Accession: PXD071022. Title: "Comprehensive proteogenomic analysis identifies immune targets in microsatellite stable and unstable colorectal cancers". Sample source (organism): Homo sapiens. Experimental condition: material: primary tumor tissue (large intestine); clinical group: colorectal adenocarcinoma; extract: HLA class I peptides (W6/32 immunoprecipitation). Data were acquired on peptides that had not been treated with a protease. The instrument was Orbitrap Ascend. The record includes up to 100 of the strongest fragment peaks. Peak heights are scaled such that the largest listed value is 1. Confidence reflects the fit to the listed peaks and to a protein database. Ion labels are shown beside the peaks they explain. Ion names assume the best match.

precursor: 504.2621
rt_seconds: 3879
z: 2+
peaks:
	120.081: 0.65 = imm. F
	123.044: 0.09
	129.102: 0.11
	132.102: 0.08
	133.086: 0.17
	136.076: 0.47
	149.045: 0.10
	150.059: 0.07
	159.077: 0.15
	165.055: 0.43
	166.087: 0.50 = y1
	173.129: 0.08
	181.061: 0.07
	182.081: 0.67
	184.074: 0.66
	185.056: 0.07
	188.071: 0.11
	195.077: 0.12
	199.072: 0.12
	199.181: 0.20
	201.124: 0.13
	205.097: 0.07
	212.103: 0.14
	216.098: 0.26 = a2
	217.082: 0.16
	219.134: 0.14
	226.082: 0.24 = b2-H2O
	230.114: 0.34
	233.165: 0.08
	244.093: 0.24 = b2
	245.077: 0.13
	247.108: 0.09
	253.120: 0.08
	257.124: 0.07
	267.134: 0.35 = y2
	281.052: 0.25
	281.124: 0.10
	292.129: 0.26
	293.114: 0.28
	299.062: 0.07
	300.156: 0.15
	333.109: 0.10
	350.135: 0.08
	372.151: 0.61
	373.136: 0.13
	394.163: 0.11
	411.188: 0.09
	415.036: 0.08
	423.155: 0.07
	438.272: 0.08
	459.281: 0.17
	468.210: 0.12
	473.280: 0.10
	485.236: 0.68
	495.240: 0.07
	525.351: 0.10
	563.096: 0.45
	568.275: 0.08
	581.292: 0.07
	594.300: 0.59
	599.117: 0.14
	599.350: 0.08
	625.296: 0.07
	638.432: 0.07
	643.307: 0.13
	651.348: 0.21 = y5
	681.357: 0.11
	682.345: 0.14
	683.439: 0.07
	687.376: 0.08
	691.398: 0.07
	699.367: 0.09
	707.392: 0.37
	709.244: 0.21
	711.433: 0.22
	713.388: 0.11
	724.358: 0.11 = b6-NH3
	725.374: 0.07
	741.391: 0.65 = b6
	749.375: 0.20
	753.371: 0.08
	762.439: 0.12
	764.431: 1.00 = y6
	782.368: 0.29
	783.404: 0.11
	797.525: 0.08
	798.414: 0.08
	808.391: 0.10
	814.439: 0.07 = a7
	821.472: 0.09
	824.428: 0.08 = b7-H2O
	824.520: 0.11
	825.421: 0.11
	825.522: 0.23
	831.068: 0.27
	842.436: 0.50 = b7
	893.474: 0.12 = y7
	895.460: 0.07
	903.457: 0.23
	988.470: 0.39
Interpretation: NEIRLDTF, near certain, 99%
Mods: none
Calculated monoisotopic mass: 1006.5084 Da
Mass error: +1.3 ppm
Explained intensity: 25%
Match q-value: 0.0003
Protein's organism: Homo sapiens
Observed mass: 1006.510 Da
Order taken from the database: R4-D6